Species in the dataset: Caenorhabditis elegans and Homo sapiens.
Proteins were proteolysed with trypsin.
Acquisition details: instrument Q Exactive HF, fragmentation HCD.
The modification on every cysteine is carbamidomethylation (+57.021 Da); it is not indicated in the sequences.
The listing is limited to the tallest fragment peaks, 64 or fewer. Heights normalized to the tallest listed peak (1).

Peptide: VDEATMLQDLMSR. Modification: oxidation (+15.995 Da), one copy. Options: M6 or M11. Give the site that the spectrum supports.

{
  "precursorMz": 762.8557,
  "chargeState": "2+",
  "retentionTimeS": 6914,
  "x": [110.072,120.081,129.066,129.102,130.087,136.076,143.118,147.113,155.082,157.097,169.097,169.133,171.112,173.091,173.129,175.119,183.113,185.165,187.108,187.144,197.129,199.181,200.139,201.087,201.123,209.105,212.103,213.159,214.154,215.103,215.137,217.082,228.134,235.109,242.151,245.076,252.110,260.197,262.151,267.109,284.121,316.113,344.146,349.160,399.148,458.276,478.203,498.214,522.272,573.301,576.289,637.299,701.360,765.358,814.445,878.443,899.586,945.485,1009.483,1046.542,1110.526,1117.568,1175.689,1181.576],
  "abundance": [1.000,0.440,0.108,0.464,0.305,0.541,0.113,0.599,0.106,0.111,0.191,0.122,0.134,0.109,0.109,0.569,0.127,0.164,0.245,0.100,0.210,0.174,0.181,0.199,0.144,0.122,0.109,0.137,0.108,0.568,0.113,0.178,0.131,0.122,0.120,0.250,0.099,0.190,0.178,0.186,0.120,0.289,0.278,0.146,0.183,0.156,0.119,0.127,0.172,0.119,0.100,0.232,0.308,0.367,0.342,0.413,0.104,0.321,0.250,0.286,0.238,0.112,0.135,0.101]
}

The site that agrees with y5 at 637.299, y6 at 765.358 and y7 at 878.443 is M11 and not M6. M11 carries the modification: VDEATMLQDLM[+15.9949]SR.

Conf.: 0.99
Peaks accounted for: {"y1": 175.119, "a2": 187.108, "b2": 215.103, "y2": 262.151, "DEA internal": 316.113, "b3": 344.146, "y4-CH4SO": 458.276, "y4": 522.272, "y5-CH4SO": 573.301, "y5": 637.299, "y6-CH4SO": 701.360, "y6": 765.358, "y7-CH4SO": 814.445, "y7": 878.443, "y8-CH4SO": 945.485, "y8": 1009.483, "y9": 1110.526, "y10-CH4SO": 1117.568, "y10": 1181.576}